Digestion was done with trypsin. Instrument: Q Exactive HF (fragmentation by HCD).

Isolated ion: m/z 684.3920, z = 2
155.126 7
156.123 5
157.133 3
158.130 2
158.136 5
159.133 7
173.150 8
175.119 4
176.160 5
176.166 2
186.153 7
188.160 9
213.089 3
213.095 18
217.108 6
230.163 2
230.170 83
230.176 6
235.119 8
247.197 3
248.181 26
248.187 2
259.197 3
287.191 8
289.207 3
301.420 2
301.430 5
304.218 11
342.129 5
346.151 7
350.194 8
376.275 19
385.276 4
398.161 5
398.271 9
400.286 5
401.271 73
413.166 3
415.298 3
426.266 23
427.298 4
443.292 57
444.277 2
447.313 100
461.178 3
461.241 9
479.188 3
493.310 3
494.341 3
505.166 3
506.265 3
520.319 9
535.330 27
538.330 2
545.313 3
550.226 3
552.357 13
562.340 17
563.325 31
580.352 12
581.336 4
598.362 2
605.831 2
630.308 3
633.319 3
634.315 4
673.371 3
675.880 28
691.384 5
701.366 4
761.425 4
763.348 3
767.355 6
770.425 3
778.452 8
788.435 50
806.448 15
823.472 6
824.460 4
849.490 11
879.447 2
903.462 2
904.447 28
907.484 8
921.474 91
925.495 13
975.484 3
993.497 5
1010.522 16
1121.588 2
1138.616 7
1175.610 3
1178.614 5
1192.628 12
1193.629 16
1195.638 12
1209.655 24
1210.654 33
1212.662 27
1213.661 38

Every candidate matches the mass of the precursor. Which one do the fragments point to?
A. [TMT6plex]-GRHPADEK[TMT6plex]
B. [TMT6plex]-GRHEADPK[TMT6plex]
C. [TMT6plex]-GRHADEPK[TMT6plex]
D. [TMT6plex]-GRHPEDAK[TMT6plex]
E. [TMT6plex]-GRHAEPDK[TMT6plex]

The peptide is [TMT6plex]-GRHPEDAK[TMT6plex] (D).

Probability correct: 99%
Explained peaks: 230.17 (tag ion); 235.12 (int HP); 259.20 (a1); 287.19 (b1); 342.13 (int PED); 376.28 (y1); 413.17 (int PEDA); 415.30 (a2); 426.27 (b2-NH3); 443.29 (b2); 447.31 (y2); 461.24 (b6++); 479.19 (int HPED); 545.31 (y3-NH3); 552.36 (a3); 562.34 (y3); 563.33 (b3-NH3); 580.35 (b3); 673.37 (y4-H2O); 675.88 (prec-NH3++); 691.38 (y4); 770.43 (y5-H2O); 778.45 (a5); 788.44 (y5); 806.45 (b5); 903.46 (b6-H2O); 904.45 (b6-NH3); 907.48 (y6-H2O); 921.47 (b6); 925.50 (y6); 975.48 (b7-NH3)